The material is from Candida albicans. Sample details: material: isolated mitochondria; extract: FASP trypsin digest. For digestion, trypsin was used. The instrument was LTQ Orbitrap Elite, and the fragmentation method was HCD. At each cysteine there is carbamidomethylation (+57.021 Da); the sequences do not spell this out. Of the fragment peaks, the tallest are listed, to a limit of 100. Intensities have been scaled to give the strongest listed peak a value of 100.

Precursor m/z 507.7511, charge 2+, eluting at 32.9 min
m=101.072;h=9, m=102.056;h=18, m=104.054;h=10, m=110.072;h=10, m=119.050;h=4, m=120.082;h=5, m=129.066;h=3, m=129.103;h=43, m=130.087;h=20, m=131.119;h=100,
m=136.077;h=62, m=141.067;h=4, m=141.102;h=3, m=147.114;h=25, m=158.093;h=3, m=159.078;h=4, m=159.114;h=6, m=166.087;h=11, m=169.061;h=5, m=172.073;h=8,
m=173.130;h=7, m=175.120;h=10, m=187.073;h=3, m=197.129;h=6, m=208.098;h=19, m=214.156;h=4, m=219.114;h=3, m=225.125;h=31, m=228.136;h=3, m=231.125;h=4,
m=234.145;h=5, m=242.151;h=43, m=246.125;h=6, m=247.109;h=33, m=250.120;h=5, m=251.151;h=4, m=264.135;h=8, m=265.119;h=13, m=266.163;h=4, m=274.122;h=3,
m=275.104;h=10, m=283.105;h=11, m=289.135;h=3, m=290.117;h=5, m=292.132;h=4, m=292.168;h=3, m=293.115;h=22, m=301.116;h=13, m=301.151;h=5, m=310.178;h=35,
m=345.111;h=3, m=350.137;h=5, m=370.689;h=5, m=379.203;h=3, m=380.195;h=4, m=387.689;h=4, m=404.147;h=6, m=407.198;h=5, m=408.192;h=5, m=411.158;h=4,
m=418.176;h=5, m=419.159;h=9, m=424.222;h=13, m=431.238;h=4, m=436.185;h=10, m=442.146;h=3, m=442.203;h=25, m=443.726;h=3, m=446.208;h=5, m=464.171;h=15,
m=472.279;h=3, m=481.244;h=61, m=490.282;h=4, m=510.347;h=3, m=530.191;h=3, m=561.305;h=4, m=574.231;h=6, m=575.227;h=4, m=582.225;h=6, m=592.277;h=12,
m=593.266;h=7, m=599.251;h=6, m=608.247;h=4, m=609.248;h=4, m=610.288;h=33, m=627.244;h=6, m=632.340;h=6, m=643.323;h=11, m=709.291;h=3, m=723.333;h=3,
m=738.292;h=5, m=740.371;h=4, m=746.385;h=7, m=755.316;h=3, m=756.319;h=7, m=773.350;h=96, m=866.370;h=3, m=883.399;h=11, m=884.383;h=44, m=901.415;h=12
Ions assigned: [(773.350, "y6"), (136.077, "imm. Y"), (481.244, "y4"), (884.383, "y7-NH3"), (242.151, "b2"), (129.103, "y1-H2O"), (310.178, "y2"), (610.288, "y5"), (225.125, "b2-NH3"), (442.203, "y7-H2O++"), (147.114, "y1"), (293.115, "internal YE"), (130.087, "y1-NH3"), (102.056, "imm. E"), (301.116, "internal EGN"), (265.119, "internal YE-CO"), (424.222, "y3"), (901.415, "y7"), (592.277, "y5-H2O"), (283.105, "internal EGN-H2O"), (883.399, "y7-H2O"), (275.104, "internal YE-H2O"), (101.072, "imm. Q"), (264.135, "internal QY-CO"), (172.073, "internal GN"), (593.266, "y5-NH3"), (756.319, "y6-NH3"), (350.137, "internal YEG"), (169.061, "internal EG-H2O"), (407.198, "y3-NH3"), (214.156, "a2"), (292.132, "internal QY"), (159.078, "internal EG-CO"), (292.168, "y2-H2O"), (187.073, "internal EG")]
Best candidate: IQYEGNYK
Estimated probability: 99%
Molecular formula: C46H67N11O15
Precursor mass error: +5.7 ppm
Backbone bonds with an ion: 7 of 7
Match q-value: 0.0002
Taxon: Candida albicans
Neutral mass: 1013.488 Da